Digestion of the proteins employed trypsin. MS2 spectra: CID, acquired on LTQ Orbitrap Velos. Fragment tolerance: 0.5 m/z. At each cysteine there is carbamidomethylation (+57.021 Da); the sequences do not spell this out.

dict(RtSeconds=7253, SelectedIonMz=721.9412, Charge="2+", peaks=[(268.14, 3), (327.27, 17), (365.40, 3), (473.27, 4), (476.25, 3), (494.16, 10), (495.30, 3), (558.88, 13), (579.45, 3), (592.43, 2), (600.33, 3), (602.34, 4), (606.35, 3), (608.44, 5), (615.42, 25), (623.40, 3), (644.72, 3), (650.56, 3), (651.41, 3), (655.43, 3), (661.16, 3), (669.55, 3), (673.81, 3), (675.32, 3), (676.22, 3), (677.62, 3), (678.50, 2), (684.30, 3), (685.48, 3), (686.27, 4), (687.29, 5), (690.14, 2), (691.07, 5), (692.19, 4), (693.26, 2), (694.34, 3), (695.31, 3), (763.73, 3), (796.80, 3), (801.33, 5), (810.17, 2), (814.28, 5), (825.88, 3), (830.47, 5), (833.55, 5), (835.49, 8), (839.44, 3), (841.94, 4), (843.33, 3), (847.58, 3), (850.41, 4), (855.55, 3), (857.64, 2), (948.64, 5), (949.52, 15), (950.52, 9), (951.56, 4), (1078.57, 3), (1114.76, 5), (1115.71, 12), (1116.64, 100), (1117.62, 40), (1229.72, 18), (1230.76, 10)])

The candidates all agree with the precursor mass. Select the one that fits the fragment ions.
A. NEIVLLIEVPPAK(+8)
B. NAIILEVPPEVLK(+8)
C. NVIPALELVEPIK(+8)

C, which is NVIPALELVEPIK(+8).

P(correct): 99%
Peaks accounted for: y_2 268.14, y_3 365.40, y_4 494.16, y_7 835.49, y_8 948.64, y_10 1116.64, y_10++ 558.88, y_11 1229.72, y_11++ 615.42, b_3 327.27, b_6 608.44, b_8 850.41, b_9 949.52, b_10 1078.57, y_4-H2O 476.25, b_8-NH3 833.55, b_9 M+1 950.52, y_10 M+1 1117.62, y_11 M+1 1230.76